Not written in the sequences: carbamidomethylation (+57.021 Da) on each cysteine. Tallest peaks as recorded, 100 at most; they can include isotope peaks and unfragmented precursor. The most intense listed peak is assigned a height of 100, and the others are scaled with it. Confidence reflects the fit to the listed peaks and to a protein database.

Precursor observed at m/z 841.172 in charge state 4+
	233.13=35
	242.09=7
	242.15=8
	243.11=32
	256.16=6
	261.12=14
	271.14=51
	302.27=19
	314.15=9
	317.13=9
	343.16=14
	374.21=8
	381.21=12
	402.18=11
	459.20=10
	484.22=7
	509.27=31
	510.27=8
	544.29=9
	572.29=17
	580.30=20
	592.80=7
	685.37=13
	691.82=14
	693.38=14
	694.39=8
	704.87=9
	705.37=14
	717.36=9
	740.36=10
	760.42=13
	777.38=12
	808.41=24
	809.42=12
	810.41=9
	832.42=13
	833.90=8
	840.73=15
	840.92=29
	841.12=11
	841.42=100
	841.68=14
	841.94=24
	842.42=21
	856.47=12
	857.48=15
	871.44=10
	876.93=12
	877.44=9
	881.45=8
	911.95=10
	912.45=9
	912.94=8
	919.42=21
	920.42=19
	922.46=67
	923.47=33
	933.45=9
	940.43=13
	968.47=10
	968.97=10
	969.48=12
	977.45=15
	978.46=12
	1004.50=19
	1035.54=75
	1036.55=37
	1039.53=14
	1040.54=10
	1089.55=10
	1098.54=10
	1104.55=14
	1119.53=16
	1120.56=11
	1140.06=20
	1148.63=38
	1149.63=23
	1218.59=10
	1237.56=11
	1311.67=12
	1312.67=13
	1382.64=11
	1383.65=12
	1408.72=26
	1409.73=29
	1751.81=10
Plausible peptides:
1) AAQMGILAMMVHEQLSNQPYIINDLAGAAYK [0.99]
Modifications: none
Theoretical neutral mass: 3360.6669 Da
Matched intensity: 51%
Cleavages seen: 16 of 30
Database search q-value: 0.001
Stretches of unproven order: A1-Q3, A8-E13, Q14-Q18, G27-A28, A29-K31
Fragment assignments: y3 = 381.21; y5 = 509.27; y6 = 580.30; y7 = 693.38; y8 = 808.41; y9 = 922.46; y10 = 1035.54; y11 = 1148.63; y12 = 1311.67; y13 = 1408.72; y13^2 = 704.87; b3 = 271.14; b4 = 402.18; b5 = 459.20; b6 = 572.29; b7 = 685.37; b13 = 1383.65; b18-H2O^2 = 968.47; a6 = 544.29; internal PY-CO = 233.13; internal QL = 242.15; internal NQ = 243.11; internal PY = 261.12; internal QMG = 317.13; internal IND = 343.16; y5 M+1 = 510.27; y7 M+1 = 694.39; y13^2 M+1 = 705.37; y8 M+1 = 809.42; y9 M+1 = 923.47; b18-H2O^2 M+1 = 968.97; y10 M+1 = 1036.55; y11 M+1 = 1149.63; y12 M+1 = 1312.67; y13 M+1 = 1409.73

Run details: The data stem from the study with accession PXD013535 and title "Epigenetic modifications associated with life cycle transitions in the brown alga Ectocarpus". Sample organism: Ectocarpus siliculosus. Recorded for this sample: strain: Ec32; material: histones from isolated nuclei; extract: acid-extracted histones, SDS-PAGE gel band, protease digest. Peptides were produced with trypsin as the protease. Run on Q Exactive HF-X, fragmented with HCD.